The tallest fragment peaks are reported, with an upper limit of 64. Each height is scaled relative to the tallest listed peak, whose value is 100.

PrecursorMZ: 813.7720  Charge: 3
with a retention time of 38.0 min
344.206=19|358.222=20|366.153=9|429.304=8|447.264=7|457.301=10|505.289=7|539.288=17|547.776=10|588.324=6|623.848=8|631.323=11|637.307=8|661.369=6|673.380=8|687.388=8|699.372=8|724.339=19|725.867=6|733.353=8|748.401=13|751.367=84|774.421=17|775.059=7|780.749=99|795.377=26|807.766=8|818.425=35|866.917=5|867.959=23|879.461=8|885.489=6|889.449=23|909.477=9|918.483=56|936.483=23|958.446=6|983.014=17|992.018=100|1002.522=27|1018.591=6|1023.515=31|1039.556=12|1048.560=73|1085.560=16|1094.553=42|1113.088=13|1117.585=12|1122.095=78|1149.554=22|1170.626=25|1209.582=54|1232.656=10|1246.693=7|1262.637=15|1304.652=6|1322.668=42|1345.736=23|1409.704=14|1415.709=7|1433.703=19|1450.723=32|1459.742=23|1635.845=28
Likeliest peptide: VPFLFTVK[Carbamidomethyl]QLDASGKPDSFTGK (confidence 90%)
Modified residues: carbamidomethylation on K8; Chemical formula: C113H175N27O33; Monoisotopic mass: 2438.2846 Da; Matched intensity: 71%; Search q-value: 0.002; Source protein: Oxygen-evolving enhancer protein 1-1, chloroplastic (PSBO1, P23321); Location: 209-230; Species: Arabidopsis thaliana; Precursor neutral mass: 2438.294 Da; Residues whose order the peaks leave open: P16-D17, S18-K22
Interpreted peaks:
344.206=19 = ?|358.222=20 = ?|366.153=9 = ?|429.304=8 = ?|447.264=7 = ?|457.301=10 = ?|505.289=7 = ?|539.288=17 = y5|547.776=10 = y11^2+|588.324=6 = ?|623.848=8 = ?|631.323=11 = ?|637.307=8 = ?|661.369=6 = ?|673.380=8 = b11^2+|687.388=8 = b6-18|699.372=8 = y19^3+|724.339=19 = ?|725.867=6 = y14^2+|733.353=8 = y7-18|748.401=13 = y20^3+|751.367=84 = y7|774.421=17 = ?|775.059=7 = ?|780.749=99 = y21^3+|795.377=26 = ?|807.766=8 = prec-18^3+|818.425=35 = y15^2+|866.917=5 = ?|867.959=23 = y16^2+|879.461=8 = y8|885.489=6 = ?|889.449=23 = ?|909.477=9 = y17-18^2+|918.483=56 = y17^2+|936.483=23 = y9|958.446=6 = ?|983.014=17 = y18-18^2+|992.018=100 = y18^2+|1002.522=27 = ?|1018.591=6 = ?|1023.515=31 = y10|1039.556=12 = y19-18^2+|1048.560=73 = y19^2+|1085.560=16 = ?|1094.553=42 = y11|1113.088=13 = y20-18^2+|1117.585=12 = ?|1122.095=78 = y20^2+|1149.554=22 = ?|1170.626=25 = y21^2+|1209.582=54 = y12|1232.656=10 = ?|1246.693=7 = ?|1262.637=15 = ?|1304.652=6 = y13-18|1322.668=42 = y13|1345.736=23 = ?|1409.704=14 = ?|1415.709=7 = ?|1433.703=19 = y14-17|1450.723=32 = y14|1459.742=23 = ?|1635.845=28 = y15

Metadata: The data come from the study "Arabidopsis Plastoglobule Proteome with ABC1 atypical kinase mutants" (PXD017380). Taxon: Arabidopsis thaliana. Sample conditions: strain: Col-0; time: 2.5 weeks growth; medium: soil, 16 hour photoperiod. Digestion: trypsin. Instrument = Q Exactive.